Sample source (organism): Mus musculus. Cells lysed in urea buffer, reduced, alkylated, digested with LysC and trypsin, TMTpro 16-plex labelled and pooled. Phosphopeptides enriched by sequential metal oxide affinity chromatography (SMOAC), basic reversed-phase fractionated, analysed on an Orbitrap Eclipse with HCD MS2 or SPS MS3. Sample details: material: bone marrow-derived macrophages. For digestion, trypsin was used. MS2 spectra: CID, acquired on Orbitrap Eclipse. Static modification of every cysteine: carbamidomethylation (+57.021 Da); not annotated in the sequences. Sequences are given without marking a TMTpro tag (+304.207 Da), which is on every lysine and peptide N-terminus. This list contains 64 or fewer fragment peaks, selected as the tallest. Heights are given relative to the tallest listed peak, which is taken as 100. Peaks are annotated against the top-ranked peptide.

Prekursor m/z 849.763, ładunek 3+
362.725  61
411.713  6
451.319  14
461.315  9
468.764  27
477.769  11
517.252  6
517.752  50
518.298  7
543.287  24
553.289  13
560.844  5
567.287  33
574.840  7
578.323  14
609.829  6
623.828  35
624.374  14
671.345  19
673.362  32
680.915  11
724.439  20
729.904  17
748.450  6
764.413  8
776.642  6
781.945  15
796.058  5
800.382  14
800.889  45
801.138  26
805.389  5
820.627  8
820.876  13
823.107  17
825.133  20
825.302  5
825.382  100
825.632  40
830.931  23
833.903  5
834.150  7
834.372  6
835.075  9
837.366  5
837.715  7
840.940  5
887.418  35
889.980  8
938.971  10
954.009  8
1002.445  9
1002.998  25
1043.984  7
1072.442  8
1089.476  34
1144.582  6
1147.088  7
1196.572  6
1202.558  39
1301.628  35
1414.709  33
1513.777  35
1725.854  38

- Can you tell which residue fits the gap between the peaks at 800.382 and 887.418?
  The gap amounts to 87.036; the matching residue is serine (S) at residue mass 87.032.

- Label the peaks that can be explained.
  543.287 -> y5, 671.345 -> y6 +Q, 800.382 -> y7 +E, 887.418 -> y8 +S, 1002.445 -> y9 +D, 1089.476 -> y10 +S, 1202.558 -> y11 +L, 1301.628 -> y12 +V, 1414.709 -> y13 +I, 1513.777 -> y14 +V, 1725.854 -> y16 +PD, 1043.984 -> y19++ +PPS[Phospho], 461.315 -> b1 +R, 411.713 -> b4++ +PPS[Phospho], 517.752 -> b6++ +PD, 567.287 -> b7++ +V, 623.828 -> b8++ +I, 673.362 -> b9++ +V, 729.904 -> b10++ +L, 830.931 -> b12++ +SD, 938.971 -> b14++ +SE, 1002.998 -> b15++ +Q, 1072.442 -> y10-NH3, 724.439 -> b4-H3PO4, 805.389 -> b4-NH3, 362.725 -> b4-H3PO4++, 468.764 -> b6-H3PO4++, 518.298 -> b7-H3PO4++, 574.840 -> b8-H3PO4++, 624.374 -> b9-H3PO4++, 680.915 -> b10-H3PO4++, 764.413 -> b11-H2O++, 781.945 -> b12-H3PO4++, 889.980 -> b14-H3PO4++, 954.009 -> b15-H3PO4++

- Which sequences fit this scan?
  RPPS[Phospho]PDVIVLSDSEQPSSPR - 99%

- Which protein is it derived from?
  Transcriptional repressor p66 alpha (Gatad2a, Q8CHY6), residues 93 to 112.

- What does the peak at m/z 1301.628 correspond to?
  That peak, m/z 1301.628, is y12: the last 12 residues (VLSDSEQPSSPR), charge 1+.

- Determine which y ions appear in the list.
  y5, y6, y7, y8, y9, y10, y11, y12, y13, y14, y16 and y19.